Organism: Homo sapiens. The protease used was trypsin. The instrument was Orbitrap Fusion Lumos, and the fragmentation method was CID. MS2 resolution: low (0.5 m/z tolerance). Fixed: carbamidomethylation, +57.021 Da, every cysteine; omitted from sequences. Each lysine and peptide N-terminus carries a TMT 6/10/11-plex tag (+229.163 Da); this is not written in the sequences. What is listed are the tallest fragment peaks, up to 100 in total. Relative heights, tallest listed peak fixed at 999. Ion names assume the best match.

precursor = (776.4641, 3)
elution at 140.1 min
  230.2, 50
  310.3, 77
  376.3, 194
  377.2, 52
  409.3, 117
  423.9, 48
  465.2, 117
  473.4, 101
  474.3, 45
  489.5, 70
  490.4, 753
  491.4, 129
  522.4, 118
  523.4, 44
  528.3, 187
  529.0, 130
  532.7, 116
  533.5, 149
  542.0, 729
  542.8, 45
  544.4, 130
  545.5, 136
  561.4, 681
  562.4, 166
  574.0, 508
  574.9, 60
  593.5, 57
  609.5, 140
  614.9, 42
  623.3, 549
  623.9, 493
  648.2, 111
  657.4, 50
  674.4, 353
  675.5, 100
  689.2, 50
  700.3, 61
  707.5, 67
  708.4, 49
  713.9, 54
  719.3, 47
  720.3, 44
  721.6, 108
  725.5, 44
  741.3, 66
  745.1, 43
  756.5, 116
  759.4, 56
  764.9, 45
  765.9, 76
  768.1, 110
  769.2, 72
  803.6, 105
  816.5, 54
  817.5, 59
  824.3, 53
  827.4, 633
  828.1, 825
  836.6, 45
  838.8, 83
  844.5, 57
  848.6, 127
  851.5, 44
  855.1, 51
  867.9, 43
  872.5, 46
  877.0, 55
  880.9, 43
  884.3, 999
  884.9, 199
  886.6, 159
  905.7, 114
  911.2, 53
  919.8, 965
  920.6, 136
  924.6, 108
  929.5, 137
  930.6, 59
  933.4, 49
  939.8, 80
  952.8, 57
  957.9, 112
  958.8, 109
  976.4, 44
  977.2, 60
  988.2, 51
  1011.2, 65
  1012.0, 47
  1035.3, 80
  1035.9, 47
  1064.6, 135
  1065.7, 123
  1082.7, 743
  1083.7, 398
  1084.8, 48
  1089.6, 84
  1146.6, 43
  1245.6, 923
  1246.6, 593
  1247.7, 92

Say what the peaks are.
y1 +K = 376.3 | y2 +N = 490.4 | y3 +A = 561.4 | y4 +L = 674.4 | y6 +LV = 886.6 | y8 +PV = 1082.7 | y8++ = 542.0 | b6 = 816.5 | b7 +L = 929.5 | b8 +C = 1089.6 | b8++ = 545.5 | b9 +G = 1146.6 | b9++ = 574.0 | b10 +V = 1245.6 | b10++ = 623.3 | b12++ +PV = 721.6 | b14++ +LV = 827.4 | b15++ +L = 884.3 | b16++ +A = 919.8 | y2-NH3 = 473.4 | y3-NH3 = 544.4 | y12++ or y5-NH3 = 756.5 | y1 isotope = 377.2 | y2 isotope = 491.4 | y3 isotope = 562.4 | y4 isotope = 675.5 | b7 isotope = 930.6 | y8 isotope = 1083.7 | b10 isotope = 1246.6

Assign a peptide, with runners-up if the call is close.
VVTSEALCGVPVLVLANK (0.99)

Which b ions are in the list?
b6, b7, b8, b9, b10, b12, b14, b15 and b16.

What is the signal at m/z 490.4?
mz=490.4; ion=y2; description=the last 2 residues (NK), charge 1+

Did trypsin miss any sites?
No, none.

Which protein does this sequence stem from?
ADP-ribosylation factor-related protein 1 (ARFRP1, Q13795), residues 118 to 135.